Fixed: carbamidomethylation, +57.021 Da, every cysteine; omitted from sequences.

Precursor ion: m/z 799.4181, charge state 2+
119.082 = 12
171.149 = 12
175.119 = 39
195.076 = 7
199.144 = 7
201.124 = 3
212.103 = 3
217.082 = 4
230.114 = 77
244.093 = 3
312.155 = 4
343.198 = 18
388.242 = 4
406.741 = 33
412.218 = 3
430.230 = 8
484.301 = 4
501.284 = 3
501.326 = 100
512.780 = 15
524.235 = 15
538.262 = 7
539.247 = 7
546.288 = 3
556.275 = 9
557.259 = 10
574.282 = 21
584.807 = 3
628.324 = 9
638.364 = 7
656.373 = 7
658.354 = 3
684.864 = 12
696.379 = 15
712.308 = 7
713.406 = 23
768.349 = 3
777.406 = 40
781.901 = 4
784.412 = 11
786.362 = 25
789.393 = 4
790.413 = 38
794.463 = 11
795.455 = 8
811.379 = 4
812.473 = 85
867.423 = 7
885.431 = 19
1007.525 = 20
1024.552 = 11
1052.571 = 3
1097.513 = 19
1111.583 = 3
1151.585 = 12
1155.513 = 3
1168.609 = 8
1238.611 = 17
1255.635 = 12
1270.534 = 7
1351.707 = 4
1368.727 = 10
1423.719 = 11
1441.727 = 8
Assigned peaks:
175.119,y(1)
388.242,y(3)
501.326,y(4)
713.406,y(6)
812.473,y(7)
406.741,y(7) 2+
1024.552,y(9)
512.780,y(9) 2+
1111.583,y(10)
1168.609,y(11)
584.807,y(11) 2+
1255.635,y(12)
628.324,y(12) 2+
1368.727,y(13)
684.864,y(13) 2+
230.114,b(2)
343.198,b(3)
430.230,b(4)
574.282,b(6)
786.362,b(8)
885.431,b(9)
1097.513,b(11)
1423.719,b(14)
484.301,y(4)-NH3
696.379,y(6)-NH3
794.463,y(7)-H2O
795.455,y(7)-NH3
1007.525,y(9)-NH3
1151.585,y(11)-NH3
1238.611,y(12)-NH3
1351.707,y(13)-NH3
212.103,b(2)-H2O
412.218,b(4)-H2O
556.275,b(6)-H2O
557.259,b(6)-NH3
768.349,b(8)-H2O
867.423,b(9)-H2O
546.288,a(6)
790.413,p-H2O 2+
201.124,internal IS
312.155,internal PDV
524.235,internal PDVPD
Rank 1: TQISGSPDVPDLGRR
Confidence: very high, 99%
Close rivals: -
Modified residues: none
Calculated mass: 1596.8220 Da
Matched intensity: 82%
Backbone bonds with an ion: 10 of 14
Protein: Cytochrome b6-f complex iron-sulfur subunit 2 (petC2, P26290)
Protein positions: 2-16
Organism: Synechocystis sp.
Stretches of unproven order: T1-Q2, P7-D8, P10-D11, G13-R14

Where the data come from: Sample organism: Synechocystis sp. PCC 6803 substr. GT-I. Proteins were proteolysed with trypsin. How were the spectra acquired? On Q Exactive HF, using HCD.